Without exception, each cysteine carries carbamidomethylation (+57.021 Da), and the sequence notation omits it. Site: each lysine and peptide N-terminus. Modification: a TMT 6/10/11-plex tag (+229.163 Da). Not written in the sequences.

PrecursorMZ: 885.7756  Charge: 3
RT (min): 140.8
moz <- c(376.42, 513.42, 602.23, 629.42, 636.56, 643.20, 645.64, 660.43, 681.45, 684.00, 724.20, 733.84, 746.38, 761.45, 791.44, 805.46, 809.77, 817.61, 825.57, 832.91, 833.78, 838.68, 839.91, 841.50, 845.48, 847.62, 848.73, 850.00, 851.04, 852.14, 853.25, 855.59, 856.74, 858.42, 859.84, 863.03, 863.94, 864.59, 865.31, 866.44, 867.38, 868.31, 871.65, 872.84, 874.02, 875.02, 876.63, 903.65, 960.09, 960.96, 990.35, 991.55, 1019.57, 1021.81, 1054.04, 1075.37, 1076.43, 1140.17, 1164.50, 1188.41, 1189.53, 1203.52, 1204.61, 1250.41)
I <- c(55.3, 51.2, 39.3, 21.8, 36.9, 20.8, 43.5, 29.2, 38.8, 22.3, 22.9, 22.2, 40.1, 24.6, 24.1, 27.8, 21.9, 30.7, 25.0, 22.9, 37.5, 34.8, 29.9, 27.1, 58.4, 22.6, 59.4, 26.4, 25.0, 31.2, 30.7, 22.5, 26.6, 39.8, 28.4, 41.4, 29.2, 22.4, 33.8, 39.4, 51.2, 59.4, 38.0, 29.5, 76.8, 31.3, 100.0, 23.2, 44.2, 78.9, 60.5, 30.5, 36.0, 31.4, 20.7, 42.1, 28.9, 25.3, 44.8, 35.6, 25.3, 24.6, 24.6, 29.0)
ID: DQCIVDDITYNVNDTFHK (0.99)
Mods: only the fixed ones
Molecular formula: C110[13C]8H181N27[15N]2O38S
Calculated mass: 2654.3052 Da
Observed mass: 2654.305 Da
Peak identities:
376.42: y1
513.42: y2
636.56: b9-18^2
645.64: b9^2
660.43: y3
684.00: y9^2
746.38: b4
761.45: y4
833.78: b12^2
845.48: b5
848.73: y12^2
876.63: y5
990.35: y6
991.55: y6+i
1075.37: b7
1076.43: b7+i
1188.41: b8
1189.53: b8+i
1203.52: y8

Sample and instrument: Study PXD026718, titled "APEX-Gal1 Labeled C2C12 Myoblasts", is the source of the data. Species of origin: Mus musculus. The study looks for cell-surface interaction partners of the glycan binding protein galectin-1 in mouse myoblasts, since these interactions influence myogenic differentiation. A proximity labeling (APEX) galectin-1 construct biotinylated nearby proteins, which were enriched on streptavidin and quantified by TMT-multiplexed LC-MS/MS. Sample conditions: strain: C2C12; material: myoblast cells; treatment: APEX-galectin-1 proximity labeling; extract: streptavidin enrichment of biotinylated proteins. The sample was digested using trypsin. Instrument = Orbitrap Fusion; fragmentation = CID. Fragment m/z values are accurate only to about 0.5.